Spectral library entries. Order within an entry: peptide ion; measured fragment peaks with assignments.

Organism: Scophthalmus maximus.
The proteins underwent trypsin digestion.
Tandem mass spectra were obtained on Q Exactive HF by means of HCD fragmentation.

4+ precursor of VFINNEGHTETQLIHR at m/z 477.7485
• 110.0711 <87> [imm H]
• 120.0807 <999> [imm F]
• 129.0658 <93>
• 129.1022 <122>
• 136.0752 <71>
• 147.1124 <92>
• 157.1333 <206>
• 175.1188 <196> [y1]
• 185.0924 <61>
• 185.1284 <231>
• 199.1805 <244> [int LI-28]
• 219.1493 <517> [a2]
• 227.1759 <103> [int LI]
• 228.1346 <65> [int IN]
• 233.1647 <332>
• 240.0980 <158>
• 242.1501 <271> [int QL]
• 247.1439 <208> [b2]
• 256.1293 <60>
• 294.1809 <120>
• 312.1776 <165> [y2]
• 322.1881 <109>
• 325.1877 <66> [y5-17(2+)]
• 327.2395 <139>
• 425.2628 <203> [y3]
• 426.2459 <298>
• 449.2398 <98>
• 451.2287 <100>
• 460.2564 <93>
• 468.2803 <60>
• 497.2870 <146>
• 498.2882 <181>
• 529.3102 <77>
• 538.3488 <160> [y4]
• 552.2816 <180>
• 567.8038 <73> [y9(2+)]
• 589.3112 <84>
• 596.3112 <115> [y10(2+)]
• 598.3309 <325>
• 599.3333 <542>
• 622.2961 <65>
• 624.8284 <86>
• 660.8375 <86> [y11(2+)]
• 665.8171 <160>
• 699.3447 <376> [b6-18]
• 709.3511 <112> [y12-17(2+)]
• 712.4154 <63>
• 717.8549 <212> [y12(2+)]
• 728.4059 <451>
• 757.3651 <67>
• 757.8621 <101>
• 765.8773 <115> [y13-18(2+)]
• 766.3703 <227> [y13-17(2+)]
• 767.3854 <70>
• 768.4403 <170>
• 769.4397 <504>
• 774.8788 <580> [y13(2+)]
• 780.3625 <95>
• 782.3511 <74>
• 831.4224 <68> [y14(2+)]
• 840.4778 <190>
• 841.5003 <117>
• 896.4969 <69> [y7]
• 997.5443 <154> [y8]
Confidence: 99%

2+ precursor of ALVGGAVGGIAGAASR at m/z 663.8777
• 110.0713 <91>
• 120.0807 <127>
• 129.1024 <152>
• 130.0857 <50>
• 136.0756 <109>
• 143.1185 <43>
• 147.1125 <81>
• 157.1337 <99> [a2]
• 173.1287 <108>
• 175.1190 <87> [y1]
• 185.1284 <182> [b2]
• 186.1261 <46>
• 197.1296 <47>
• 201.1229 <82>
• 214.1187 <268> [int VGG]
• 215.1393 <86>
• 219.1496 <74>
• 228.1365 <43> [int GAV]
• 243.1341 <120>
• 257.1635 <40>
• 285.1598 <78>
• 297.1526 <60>
• 298.1405 <53>
• 299.2077 <70>
• 315.1707 <36>
• 325.1536 <40>
• 327.2029 <78> [int LVGG]
• 343.1605 <103>
• 357.1765 <61>
• 428.2527 <87>
• 436.7405 <152>
• 441.2801 <52> [a6]
• 456.2437 <59>
• 458.2634 <36>
• 461.2460 <49> [y5]
• 469.2779 <63> [b6]
• 523.7419 <47>
• 532.2845 <90> [y6]
• 548.8138 <36>
• 555.7310 <112>
• 564.7920 <38>
• 613.2846 <70>
• 646.3827 <89>
• 654.3327 <42>
• 654.8462 <38>
• 655.3400 <123>
• 702.3906 <87> [y8]
• 726.3690 <55>
• 746.4093 <74>
• 759.4115 <445> [y9]
• 775.4298 <38>
• 780.4074 <36>
• 854.4743 <39>
• 858.4813 <187> [y10]
• 861.4514 <44>
• 872.4726 <999>
• 929.5098 <57> [y11]
• 983.5006 <99>
• 986.5344 <91> [y12]
• 1001.5150 <211>
• 1043.5583 <289> [y13]
• 1081.5138 <68>
• 1114.5968 <69>
• 1142.6172 <60> [y14]
Confidence: 99%